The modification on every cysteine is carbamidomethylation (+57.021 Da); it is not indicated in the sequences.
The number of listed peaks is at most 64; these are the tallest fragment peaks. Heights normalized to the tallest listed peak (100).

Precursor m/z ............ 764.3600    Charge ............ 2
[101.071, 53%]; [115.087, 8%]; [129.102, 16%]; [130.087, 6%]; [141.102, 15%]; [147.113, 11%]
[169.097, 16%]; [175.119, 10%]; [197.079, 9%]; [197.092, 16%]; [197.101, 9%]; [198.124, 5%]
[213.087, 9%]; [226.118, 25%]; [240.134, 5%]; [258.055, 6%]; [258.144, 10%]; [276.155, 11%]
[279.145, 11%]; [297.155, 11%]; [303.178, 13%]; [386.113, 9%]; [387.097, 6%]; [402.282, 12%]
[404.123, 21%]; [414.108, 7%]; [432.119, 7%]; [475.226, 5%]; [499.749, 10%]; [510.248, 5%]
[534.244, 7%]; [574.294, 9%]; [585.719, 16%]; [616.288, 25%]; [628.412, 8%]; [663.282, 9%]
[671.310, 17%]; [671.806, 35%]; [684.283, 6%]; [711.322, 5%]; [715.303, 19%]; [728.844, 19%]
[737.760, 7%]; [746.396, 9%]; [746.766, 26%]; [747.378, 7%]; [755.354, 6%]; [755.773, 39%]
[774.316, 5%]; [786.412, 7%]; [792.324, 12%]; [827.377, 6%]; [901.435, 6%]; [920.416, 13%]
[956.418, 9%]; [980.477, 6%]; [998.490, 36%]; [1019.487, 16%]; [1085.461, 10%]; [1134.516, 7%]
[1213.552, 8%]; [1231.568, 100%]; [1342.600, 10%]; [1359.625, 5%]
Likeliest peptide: APQPDVKEEEEEK (confident)
PTMs: none; Molecular formula: C64H102N16O27; Matched intensity: 56%; Protein: Calnexin (CANX, P27824); Location: 519-531; Measured neutral mass: 1526.705 Da; Residues the ladder does not order: none
Assigned peaks:
1231.57,y10
101.07,immonium Q
671.81,y11-NH3 2+
616.29,y10 2+
226.12,PQ internal
728.84,y12 2+
671.31,y11-H2O 2+
129.10,y1-H2O
169.10,b2
1019.49,y8
141.10,a2
920.42,y7
792.32,y6
147.11,y1
297.16,b3
276.16,y2
279.15,b3-H2O
1342.60,y11-NH3
258.14,y2-H2O
213.09,PD internal
663.28,y5
1213.55,y10-H2O
534.24,y4
1134.52,y9
130.09,y1-NH3
755.35,precursor-H2O 2+
774.32,y6-H2O
510.25,y8 2+
1359.63,y11
198.12,PQ-CO internal

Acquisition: The sample is from Homo sapiens. Experimental condition: strain: HEK293; material: cells; extract: total proteome; method: SILAC labelling; fraction: 04. The peptide ions were fragmented by HCD.